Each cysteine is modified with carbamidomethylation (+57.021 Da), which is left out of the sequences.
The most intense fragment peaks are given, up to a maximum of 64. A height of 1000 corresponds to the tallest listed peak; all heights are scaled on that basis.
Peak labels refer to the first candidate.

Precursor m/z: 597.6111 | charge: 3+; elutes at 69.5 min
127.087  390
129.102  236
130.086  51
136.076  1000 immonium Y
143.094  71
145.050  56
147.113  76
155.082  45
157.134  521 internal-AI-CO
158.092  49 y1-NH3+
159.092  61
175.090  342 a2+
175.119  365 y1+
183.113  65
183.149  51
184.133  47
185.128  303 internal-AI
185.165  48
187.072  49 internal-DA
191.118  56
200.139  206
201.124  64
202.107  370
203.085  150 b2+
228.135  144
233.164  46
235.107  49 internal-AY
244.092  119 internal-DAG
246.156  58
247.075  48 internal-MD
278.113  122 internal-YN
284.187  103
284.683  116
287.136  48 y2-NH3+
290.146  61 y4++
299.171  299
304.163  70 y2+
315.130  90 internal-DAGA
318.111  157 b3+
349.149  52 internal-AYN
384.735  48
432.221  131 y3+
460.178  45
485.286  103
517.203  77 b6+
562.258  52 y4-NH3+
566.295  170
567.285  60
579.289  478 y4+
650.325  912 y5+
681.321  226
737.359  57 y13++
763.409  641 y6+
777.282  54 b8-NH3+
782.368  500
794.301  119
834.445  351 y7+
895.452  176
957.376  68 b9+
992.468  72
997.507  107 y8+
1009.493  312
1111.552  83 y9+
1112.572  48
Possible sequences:
* AMDAGAYNYAIAFQER (0.99)
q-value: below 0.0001; From protein: Geranylgeranyl diphosphate reductase, chloroplastic (GGR, D7FRX5); Order taken from the database: A1-M2, A4-A6

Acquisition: The analysed material came from Ectocarpus siliculosus. Sample details: strain: Ec32; material: histones from isolated nuclei; extract: acid-extracted histones, SDS-PAGE gel band, protease digest. Cleavage enzyme: trypsin. Precursors were fragmented using HCD; instrument: Q Exactive HF-X.